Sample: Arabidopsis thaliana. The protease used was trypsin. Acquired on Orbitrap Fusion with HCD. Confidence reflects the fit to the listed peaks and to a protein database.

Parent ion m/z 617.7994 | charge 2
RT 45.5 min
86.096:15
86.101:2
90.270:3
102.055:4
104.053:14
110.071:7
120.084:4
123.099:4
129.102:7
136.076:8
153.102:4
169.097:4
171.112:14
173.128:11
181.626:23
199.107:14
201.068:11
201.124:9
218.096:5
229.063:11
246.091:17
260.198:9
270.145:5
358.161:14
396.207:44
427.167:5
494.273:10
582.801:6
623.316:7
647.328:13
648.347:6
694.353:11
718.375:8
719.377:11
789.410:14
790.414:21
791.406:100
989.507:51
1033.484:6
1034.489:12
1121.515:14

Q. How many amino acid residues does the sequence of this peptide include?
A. 11 amino acid residues.

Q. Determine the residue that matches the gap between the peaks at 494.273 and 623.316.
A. The gap amounts to 129.043; the matching residue is glutamate (E) at residue mass 129.043.

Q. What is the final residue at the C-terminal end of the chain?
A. R, that is, arginine.

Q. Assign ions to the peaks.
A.
mz,ion
494.273,y4
623.316,y5 +E
694.353,y6 +A
791.406,y7 +P
396.207,y7^2+
989.507,y9 +PT
246.091,b2 +MN
229.063,b2-NH3
427.167,b4-NH3
218.096,a2
169.097,internal PA
171.112,internal PT-CO
199.107,internal PT
270.145,internal TPA
102.055,imm(E)
104.053,imm(M)

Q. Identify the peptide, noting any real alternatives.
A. MNPTPAETFAR (fairly high, 95%)

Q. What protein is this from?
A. (thale cress) hypothetical protein (AT9943_LOCUS18768, A0A7G2F6F4), residues 267 to 277; number of other genes with the same peptide: 3.

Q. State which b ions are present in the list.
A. b2.

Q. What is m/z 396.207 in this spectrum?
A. The signal at m/z 396.207 corresponds to y7^2+, namely the last 7 residues (PAETFAR), charge 2+.